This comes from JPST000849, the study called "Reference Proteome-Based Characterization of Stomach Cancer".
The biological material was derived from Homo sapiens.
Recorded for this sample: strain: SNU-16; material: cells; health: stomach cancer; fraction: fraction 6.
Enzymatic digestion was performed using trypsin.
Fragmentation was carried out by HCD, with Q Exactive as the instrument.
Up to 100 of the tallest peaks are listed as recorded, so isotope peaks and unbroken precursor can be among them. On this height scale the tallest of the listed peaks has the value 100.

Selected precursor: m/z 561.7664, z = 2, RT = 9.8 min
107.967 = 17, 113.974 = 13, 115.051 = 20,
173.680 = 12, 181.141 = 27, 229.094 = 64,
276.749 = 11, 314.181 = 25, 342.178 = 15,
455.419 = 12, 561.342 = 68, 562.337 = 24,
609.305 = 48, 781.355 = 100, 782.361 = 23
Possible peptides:
- GGNIGDGGGAADR(+6) (90%)
Molecular formula: C36[13C]6H69N17O19
Calculated monoisotopic mass: 1121.5157 Da
Mass error: +2.3 ppm
Explained intensity: 67%
Protein match: Transitional endoplasmic reticulum ATPase (VCP, P55072)
Organism: Homo sapiens
Observed mass: 1121.518 Da
Order not fixed by the main ion series: G5-D6, G7-D12
Annotated peaks: 115.051 [b2] | 181.141 [y1] | 229.094 [b3] | 314.181 [a4] | 342.178 [b4] | 609.305 [y7] | 781.355 [y9] | 782.361 [y9 isotope]